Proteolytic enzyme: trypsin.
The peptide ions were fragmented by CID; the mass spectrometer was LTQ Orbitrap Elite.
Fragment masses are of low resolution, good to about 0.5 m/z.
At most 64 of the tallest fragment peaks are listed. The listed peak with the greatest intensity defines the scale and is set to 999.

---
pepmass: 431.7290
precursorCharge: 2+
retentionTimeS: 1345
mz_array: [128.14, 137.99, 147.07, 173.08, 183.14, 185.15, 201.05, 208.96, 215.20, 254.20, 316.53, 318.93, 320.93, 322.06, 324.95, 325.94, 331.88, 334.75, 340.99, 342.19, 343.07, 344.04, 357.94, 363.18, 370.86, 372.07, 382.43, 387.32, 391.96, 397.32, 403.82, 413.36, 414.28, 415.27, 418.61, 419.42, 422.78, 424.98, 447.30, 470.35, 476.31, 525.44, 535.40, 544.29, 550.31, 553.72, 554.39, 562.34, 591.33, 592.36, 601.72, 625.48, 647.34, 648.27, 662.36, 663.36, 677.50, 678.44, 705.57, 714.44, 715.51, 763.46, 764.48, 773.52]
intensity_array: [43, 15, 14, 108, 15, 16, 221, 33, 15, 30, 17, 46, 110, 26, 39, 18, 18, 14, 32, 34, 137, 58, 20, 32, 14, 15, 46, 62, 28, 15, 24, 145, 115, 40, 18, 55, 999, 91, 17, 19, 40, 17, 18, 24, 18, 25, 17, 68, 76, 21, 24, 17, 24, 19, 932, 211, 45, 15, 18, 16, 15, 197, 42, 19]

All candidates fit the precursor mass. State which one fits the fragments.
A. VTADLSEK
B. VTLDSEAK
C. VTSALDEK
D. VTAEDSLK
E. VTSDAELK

A, i.e. VTADLSEK. Tally of matched b and y ions: 10 for A, 6 for B, 6 for C, 7 for D and 6 for E.

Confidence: 0.99
Fragment assignments:
  363.18 y3+
  476.31 y4+
  591.33 y5+
  662.36 y6+
  763.46 y7+
  201.05 b2+
  387.32 b4+
  254.20 b3-H2O+
  173.08 a2+
  422.78 p-H2O++
  592.36 y5+ isotope
  663.36 y6+ isotope
  764.48 y7+ isotope